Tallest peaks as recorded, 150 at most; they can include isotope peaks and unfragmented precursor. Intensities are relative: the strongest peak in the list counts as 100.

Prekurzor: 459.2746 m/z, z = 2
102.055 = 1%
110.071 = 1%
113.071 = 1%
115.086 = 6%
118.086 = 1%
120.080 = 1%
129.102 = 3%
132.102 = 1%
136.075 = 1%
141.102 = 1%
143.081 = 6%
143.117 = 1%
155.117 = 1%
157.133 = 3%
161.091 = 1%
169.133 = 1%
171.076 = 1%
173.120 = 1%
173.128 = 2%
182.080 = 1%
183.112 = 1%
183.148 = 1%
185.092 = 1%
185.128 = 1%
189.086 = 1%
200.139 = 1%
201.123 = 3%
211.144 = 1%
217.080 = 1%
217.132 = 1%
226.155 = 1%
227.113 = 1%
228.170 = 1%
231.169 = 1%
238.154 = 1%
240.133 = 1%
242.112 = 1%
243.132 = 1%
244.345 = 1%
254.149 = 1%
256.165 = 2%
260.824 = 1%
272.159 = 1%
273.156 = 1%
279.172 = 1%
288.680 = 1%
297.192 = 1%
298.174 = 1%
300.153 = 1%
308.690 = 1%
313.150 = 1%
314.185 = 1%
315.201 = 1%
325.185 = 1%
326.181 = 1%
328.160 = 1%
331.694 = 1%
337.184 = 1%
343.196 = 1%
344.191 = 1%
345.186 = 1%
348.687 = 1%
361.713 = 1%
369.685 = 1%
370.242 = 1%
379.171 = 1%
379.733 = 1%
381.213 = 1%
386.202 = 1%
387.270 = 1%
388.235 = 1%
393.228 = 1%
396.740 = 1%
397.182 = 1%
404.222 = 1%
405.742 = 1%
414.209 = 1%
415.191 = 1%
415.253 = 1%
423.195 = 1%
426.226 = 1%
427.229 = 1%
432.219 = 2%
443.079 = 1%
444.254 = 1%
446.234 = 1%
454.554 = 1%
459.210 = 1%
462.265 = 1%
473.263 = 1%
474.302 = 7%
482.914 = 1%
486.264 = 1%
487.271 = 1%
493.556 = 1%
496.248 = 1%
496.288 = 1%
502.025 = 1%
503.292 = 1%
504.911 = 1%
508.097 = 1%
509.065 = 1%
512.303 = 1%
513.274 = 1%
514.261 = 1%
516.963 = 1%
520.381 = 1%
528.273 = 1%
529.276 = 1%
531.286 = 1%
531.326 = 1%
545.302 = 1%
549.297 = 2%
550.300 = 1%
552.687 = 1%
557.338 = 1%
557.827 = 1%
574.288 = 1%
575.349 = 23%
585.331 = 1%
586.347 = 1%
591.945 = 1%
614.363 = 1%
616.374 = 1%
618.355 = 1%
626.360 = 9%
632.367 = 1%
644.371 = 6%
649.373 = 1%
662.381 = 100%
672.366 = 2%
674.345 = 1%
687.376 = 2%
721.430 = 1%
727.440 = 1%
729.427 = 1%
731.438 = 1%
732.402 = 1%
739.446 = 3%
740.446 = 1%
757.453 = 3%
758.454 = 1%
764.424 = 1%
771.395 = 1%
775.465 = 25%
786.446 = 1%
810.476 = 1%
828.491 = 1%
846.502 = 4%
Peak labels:
y1 +L: 132.102
y2 +V: 231.169
y3 +R: 387.270
y4 +S: 474.302
y5 +T: 575.349
y6 +S: 662.381
y6 2+: 331.694
y7 +I: 775.465
y7 2+: 388.235
y8 +A: 846.502
b2 +AA: 143.081
b3 +I: 256.165
b4 +S: 343.196
b7 +TSR: 687.376
b7 2+: 344.191
b8 +V: 786.446
y3-NH3: 370.242
y5-H2O: 557.338
y5-H2O 2+: 279.172
y6-H2O: 644.371
y7-H2O: 757.453
y8-H2O: 828.491
b3-H2O: 238.154
b4-H2O: 325.185
a2: 115.086
a3: 228.170
a4: 315.201
a8: 758.454
int. AI-CO: 157.133
int. ST-CO: 161.091
int. ST-H2O: 171.076
int. IS-CO: 173.128
int. IS-H2O: 183.112
int. AI: 185.128
int. ST: 189.086
int. IS: 201.123
int. AIS-H2O: 254.149
int. AIS: 272.159
int. TSR: 345.186
int. STSR: 432.219
int. TSRV: 444.254
Assignment: AAISTSRVL (99%)
PTMs: none; Share of listed intensity explained: 81%; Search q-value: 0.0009; Precursor neutral mass: 916.535 Da

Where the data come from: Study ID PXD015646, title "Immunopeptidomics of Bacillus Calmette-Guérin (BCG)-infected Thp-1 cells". Recorded for this sample: organism: Homo sapiens infected with Mycobacterium bovis BCG; strain: THP-1; material: macrophage-like cells (PMA-differentiated); treatment: infection with BCG-GFP; extract: HLA class I-bound peptides (W6/32 immunoprecipitation); fraction: pooled even HPLC fractions. Digestion protocol: none (no protease). The mass spectrometer used for acquisition was Orbitrap Fusion Lumos.